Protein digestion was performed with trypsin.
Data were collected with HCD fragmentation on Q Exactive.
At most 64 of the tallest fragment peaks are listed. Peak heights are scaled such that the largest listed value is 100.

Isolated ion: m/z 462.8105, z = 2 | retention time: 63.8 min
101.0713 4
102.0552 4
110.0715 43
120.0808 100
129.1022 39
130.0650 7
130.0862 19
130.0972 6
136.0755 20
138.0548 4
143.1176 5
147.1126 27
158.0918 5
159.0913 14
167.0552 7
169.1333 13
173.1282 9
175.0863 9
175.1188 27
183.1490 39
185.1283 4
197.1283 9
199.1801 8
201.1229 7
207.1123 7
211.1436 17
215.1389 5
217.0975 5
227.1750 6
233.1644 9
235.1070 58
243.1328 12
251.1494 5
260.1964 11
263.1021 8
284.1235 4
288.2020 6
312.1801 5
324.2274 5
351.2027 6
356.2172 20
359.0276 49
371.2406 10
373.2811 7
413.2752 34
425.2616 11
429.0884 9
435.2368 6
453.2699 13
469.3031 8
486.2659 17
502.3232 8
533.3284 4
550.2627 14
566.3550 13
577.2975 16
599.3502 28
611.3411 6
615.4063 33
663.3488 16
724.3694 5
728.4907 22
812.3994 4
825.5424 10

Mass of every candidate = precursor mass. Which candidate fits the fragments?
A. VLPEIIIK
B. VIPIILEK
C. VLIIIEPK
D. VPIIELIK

D, that is, VPIIELIK. Series b and y, matched ions: 6 for A, 5 for B, 3 for C and 9 for D.

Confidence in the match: very high, 99%
Assigned peaks: 102.06 (Imm-E); 129.10 (y1-H2O); 130.09 (y1-NH3); 147.11 (y1); 169.13 (a2); 197.13 (b2); 260.20 (y2); 324.23 (int(PII)); 356.22 (int(IIE)); 373.28 (y3); 413.28 (y7²⁺); 453.27 (int(PIIE)); 469.30 (int(IIEL)); 502.32 (y4); 566.36 (int(PIIEL)); 615.41 (y5); 728.49 (y6); 825.54 (y7)